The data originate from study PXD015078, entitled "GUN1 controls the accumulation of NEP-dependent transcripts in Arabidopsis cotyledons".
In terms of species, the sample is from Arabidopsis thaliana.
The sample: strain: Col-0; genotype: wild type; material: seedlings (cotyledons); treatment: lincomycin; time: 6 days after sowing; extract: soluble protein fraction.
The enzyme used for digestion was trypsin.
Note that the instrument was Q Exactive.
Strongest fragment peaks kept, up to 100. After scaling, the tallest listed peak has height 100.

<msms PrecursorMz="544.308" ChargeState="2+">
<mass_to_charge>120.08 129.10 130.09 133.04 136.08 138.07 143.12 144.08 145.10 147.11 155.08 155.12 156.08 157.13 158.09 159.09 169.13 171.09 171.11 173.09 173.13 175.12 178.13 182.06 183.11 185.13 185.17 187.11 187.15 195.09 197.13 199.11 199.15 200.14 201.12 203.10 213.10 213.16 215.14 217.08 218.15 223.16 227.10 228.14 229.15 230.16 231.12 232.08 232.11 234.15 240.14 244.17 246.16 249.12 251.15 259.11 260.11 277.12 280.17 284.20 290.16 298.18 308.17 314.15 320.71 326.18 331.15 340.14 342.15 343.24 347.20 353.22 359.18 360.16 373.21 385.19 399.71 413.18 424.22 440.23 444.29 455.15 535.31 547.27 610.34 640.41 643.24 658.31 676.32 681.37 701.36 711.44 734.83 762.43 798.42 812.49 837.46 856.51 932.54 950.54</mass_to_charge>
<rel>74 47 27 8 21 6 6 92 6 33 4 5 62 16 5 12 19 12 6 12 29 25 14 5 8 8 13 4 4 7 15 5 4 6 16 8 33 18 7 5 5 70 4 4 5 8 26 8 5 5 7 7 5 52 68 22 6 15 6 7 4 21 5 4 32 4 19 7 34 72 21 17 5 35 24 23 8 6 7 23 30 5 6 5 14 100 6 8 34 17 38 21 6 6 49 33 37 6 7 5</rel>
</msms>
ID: HLGVAGLGGLGH
Probability: 99%
Could also be: nothing close
Calculated mass: 1086.5934 Da; Explained intensity: 20%; Bonds covered: 10 of 11; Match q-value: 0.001; Organism: Arabidopsis thaliana; Residues whose order the peaks leave open: none
Explained peaks: 138.07 [y1-H2O] | 156.08 [y1] | 195.09 [y2-H2O] | 213.10 [y2] | 223.16 [a2] | 251.15 [b2] | 290.16 [b3-H2O] | 308.17 [b3] | 326.18 [y3] | 440.23 [y5] | 535.31 [b6] | 610.34 [y7] | 681.37 [y8] | 762.43 [b9] | 837.46 [y10] | 932.54 [b11] | 950.54 [y11]